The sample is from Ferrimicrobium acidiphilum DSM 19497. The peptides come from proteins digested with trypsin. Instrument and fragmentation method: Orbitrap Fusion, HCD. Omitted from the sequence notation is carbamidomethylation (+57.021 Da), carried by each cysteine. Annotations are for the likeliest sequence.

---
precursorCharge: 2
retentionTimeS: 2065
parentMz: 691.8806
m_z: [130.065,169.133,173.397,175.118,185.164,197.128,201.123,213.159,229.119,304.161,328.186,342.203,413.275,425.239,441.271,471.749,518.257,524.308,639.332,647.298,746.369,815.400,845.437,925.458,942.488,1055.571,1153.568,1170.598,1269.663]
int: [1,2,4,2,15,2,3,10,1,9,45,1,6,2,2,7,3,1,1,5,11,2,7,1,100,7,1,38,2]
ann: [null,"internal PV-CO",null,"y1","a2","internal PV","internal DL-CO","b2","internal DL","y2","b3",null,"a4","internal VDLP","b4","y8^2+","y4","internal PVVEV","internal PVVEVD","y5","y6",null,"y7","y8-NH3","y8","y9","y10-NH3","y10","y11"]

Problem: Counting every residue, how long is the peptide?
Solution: Peptide length = 12 residues.

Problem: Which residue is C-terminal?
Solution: Arginine, written R.

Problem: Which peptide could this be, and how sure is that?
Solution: IVDLPVVEVDER (confidence 99%)

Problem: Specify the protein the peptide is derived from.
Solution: Putative pre-16S rRNA nuclease (yrrK, A0A0D8FY74), residues 80 to 91.

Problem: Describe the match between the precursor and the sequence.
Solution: The theoretical m/z is 691.8799, which gives an error of +1.0 ppm.

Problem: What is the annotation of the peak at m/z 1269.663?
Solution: The peak at m/z 1269.663 is assigned to y11, which represents the last 11 residues (VDLPVVEVDER), charge 1+.